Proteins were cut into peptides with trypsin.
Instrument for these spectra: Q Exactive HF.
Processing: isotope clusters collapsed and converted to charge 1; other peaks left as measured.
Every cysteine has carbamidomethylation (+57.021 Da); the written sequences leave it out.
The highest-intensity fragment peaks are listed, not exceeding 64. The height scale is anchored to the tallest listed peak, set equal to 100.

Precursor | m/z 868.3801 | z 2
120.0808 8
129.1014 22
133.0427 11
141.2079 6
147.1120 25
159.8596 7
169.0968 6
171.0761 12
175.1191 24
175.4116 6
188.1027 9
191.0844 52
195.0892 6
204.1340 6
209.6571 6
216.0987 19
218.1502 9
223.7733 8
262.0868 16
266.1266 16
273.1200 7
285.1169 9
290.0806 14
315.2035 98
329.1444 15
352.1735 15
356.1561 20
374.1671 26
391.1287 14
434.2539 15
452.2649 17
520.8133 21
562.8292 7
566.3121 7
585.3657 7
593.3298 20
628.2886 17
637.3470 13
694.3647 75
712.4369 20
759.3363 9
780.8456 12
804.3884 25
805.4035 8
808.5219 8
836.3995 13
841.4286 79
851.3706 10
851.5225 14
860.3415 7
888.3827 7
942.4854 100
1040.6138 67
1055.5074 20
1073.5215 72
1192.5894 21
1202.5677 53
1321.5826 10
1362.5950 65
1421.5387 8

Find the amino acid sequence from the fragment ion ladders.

Precursor at m/z 868.3801 and 2+, hence neutral mass 1734.746 Da.

Here is the y series, read from the C-terminus and starting from water plus a proton (19.018):
y1 147.1120: +128.0942 = K
y2 218.1502: +71.0382 = A
y3 315.2035: +97.0533 = P
y4 452.2649: +137.0614 = H
y5 566.3121: +114.0472 = N
y6 637.3470: +71.0349 = A
y7 694.3647: +57.0177 = G
y8 841.4286: +147.0639 = F
y9 942.4854: +101.0568 = T
y10 1073.5215: +131.0361 = M
y11 1202.5677: +129.0462 = E
y12 1362.5950: +160.0273 = C(+57.02)
Beyond the last y ion, up to the whole peptide (MH+): 373.16 = a gap that this step does not resolve

Reading the b ions from the N-terminus, with a proton (1.007) as the start:
b 273.1200: +272.1127 = a gap that this step does not resolve
b 374.1671: +101.0471 = T

These singly charged ions give only part of the sequence: [gap 272.1127]TCEMTFGANHPAK.

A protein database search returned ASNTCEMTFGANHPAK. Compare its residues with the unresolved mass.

ASN accounts for the 272.1127 gap (calc. 272.112).
Whole peptide: calculated 1734.745 Da, measured 1734.746.

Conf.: almost certain
Explained peaks:
immonium F 120.08
y1-H2O 129.10
immonium C(cam) 133.04
y1 147.11
int(PA) 169.10
int(NT-CO) 188.10
int(NT) 216.10
y2 218.15
int(TC) 262.09
b3 273.12
int(CE) 290.08
y3 315.20
b4-H2O 356.16
b4 374.17
int(TCE) 391.13
y4-H2O 434.25
y4 452.26
y5 566.31
y6 637.35
y7 694.36
y14-NH3++ 780.85
y8 841.43
y9 942.49
y10-H2O 1055.51
y10 1073.52
y11 1202.57
y12 1362.60